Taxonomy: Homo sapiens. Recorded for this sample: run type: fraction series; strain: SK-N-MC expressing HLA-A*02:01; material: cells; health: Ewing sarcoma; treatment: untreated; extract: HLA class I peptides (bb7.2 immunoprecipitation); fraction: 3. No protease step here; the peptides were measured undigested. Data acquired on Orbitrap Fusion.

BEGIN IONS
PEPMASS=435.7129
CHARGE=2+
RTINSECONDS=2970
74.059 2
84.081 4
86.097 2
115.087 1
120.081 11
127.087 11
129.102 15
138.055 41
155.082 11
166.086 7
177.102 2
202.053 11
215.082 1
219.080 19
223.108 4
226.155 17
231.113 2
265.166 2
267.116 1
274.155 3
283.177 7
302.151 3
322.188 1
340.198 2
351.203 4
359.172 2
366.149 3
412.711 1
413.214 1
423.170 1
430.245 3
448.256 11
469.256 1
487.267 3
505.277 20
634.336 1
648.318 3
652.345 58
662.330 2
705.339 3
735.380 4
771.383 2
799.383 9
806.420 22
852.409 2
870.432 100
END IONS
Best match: AM[+15.9949]FGPKGF
Confidence: 99%
Modifications: oxidation on M2
Monoisotopic mass: 869.4106 Da
Error: +0.8 ppm
Intensity explained: 44%
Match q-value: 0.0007
Measured neutral mass: 869.411 Da
Peaks accounted for: 652.345: y6; 505.277: y5; 219.080: b2; 448.256: y4; 120.081: imm(F); 155.082: b2-CH4SO; 799.383: y7; 166.086: y1; 283.177: internal GPK; 735.380: y7-CH4SO; 84.081: imm(K-NH3); 223.108: y2; 351.203: y3; 366.149: b3; 430.245: y4-H2O; 705.339: b7; 302.151: b3-CH4SO; 648.318: b6; 340.198: internal GPKG; 359.172: b4-CH4SO; 423.170: b4